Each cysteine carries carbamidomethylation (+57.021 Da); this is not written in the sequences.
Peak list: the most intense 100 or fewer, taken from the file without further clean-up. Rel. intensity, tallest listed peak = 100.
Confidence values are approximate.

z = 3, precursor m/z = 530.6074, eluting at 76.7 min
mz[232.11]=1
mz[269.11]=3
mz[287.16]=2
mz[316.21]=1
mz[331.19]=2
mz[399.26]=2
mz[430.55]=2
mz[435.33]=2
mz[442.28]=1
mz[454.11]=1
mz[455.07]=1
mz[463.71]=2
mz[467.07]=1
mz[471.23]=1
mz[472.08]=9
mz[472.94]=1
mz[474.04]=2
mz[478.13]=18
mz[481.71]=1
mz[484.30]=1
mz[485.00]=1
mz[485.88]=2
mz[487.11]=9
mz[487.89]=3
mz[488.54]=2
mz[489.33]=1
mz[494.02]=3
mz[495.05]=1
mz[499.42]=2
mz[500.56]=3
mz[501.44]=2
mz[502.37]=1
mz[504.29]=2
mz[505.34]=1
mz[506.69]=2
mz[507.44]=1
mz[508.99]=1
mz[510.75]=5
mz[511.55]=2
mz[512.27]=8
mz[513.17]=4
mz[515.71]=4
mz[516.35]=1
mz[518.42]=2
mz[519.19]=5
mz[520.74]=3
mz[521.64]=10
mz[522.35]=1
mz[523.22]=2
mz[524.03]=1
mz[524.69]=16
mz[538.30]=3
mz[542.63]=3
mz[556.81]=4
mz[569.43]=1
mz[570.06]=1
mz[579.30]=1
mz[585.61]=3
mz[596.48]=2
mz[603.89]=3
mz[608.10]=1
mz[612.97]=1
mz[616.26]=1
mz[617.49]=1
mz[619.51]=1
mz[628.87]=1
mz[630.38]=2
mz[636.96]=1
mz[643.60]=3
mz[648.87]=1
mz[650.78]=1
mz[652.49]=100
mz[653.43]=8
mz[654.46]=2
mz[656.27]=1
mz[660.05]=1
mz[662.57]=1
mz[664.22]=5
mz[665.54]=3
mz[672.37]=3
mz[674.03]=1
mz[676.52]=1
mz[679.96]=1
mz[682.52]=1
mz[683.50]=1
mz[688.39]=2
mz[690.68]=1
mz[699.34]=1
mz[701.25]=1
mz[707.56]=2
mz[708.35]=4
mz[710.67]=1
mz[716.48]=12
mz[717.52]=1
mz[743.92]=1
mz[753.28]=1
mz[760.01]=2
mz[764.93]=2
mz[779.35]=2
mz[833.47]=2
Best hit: ASQPGELKDWFVGR
Reliability: confident
Lower-ranked matches: none close
PTMs: none
Formula: C72H108N20O21
Calculated mass: 1588.7998 Da
Intensity explained: 51%
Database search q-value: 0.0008
Species: Homo sapiens
Residues whose order the peaks leave open: G5-E6, L7-D9, V12-R14
Fragment ions: 331.19: y3+, 664.22: y5+, 510.75: y8++, 603.89: y10++, 652.49: y11++, 716.48: y12++, 760.01: y13++, 287.16: b3+, 556.81: b10++, 472.08: y12-H2O+++, 269.11: b3-H2O+, 478.13: y4+ or y12+++, 524.69: precursor-H2O+++

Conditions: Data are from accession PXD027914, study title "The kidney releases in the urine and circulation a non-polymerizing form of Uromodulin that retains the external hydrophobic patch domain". The sample originates from Homo sapiens. Sample details: method: Orbitrap Fusion Lumos, trypsin digest, CID. Proteolysis: trypsin. Spectra were acquired by CID fragmentation. Low-resolution MS/MS; allow 0.5 m/z on fragment masses.